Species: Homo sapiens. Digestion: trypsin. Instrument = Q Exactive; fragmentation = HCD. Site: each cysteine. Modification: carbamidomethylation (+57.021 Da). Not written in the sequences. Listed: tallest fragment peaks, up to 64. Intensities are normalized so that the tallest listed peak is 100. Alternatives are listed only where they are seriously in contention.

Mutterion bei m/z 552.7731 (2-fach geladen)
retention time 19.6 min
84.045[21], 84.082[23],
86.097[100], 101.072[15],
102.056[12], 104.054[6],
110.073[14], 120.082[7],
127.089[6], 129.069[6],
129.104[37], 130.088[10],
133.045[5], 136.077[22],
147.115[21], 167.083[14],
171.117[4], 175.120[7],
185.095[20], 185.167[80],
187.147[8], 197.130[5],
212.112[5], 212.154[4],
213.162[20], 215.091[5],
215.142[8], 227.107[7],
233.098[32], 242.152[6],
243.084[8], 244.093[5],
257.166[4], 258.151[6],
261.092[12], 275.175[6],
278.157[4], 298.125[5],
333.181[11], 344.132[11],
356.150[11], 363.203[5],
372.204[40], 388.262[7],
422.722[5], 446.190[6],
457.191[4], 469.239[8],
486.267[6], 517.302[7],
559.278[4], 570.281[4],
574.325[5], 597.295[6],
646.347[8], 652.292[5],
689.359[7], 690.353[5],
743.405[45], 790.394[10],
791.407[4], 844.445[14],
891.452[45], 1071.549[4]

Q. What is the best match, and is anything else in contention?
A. EMTPEELQK (confident, 99%)

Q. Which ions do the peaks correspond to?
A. 147.115: y1 | 275.175: y2 | 388.262: y3 | 517.302: y4 | 646.347: y5 | 743.405: y6 | 372.204: y6²⁺ | 844.445: y7 | 422.722: y7²⁺ | 261.092: b2 | 129.104: y1-H2O | 130.088: y1-NH3 | 258.151: y2-NH3 | 363.203: y6-H2O²⁺ | 243.084: b2-H2O | 344.132: b3-H2O | 102.056: a1 | 233.098: a2 | 356.150: int(PEE) | 597.295: int(PEELQ) | 84.045: imm. E-H2O | 84.082: imm. K-NH3 | 86.097: imm. L/I | 101.072: imm. Q | 104.054: imm. M

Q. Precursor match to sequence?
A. Theory gives m/z 552.7657; the error is then +13.4 ppm.

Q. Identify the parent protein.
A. Small nuclear ribonucleoprotein Sm D2 (SNRPD2, P62316), residues 10 to 18.